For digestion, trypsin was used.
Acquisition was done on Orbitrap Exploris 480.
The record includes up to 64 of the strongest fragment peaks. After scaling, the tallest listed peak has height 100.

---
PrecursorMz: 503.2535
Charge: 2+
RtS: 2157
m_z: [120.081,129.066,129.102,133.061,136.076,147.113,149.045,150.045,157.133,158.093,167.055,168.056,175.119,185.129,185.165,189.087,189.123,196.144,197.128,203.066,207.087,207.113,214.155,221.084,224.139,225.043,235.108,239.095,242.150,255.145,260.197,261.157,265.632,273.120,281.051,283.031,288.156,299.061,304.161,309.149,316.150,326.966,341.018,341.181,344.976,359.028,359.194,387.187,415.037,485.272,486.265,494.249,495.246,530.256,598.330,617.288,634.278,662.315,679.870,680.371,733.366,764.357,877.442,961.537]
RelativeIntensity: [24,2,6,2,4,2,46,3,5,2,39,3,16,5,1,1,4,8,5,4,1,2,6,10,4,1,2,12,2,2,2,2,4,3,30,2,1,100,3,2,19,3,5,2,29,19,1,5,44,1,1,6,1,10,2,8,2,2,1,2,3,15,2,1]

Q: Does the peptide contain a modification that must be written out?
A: The answer is no.

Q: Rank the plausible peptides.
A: QLFSPEER (prob. 99%)

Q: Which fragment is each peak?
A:
* 120.081 = F immonium
* 158.093 = y1-NH3
* 175.119 = y1
* 214.155 = a2
* 224.139 = b2-H2O
* 242.150 = b2
* 265.632 = y4++
* 304.161 = y2
* 309.149 = y5++
* 494.249 = p-H2O++
* 530.256 = y4
* 617.288 = y5
* 764.357 = y6
* 877.442 = y7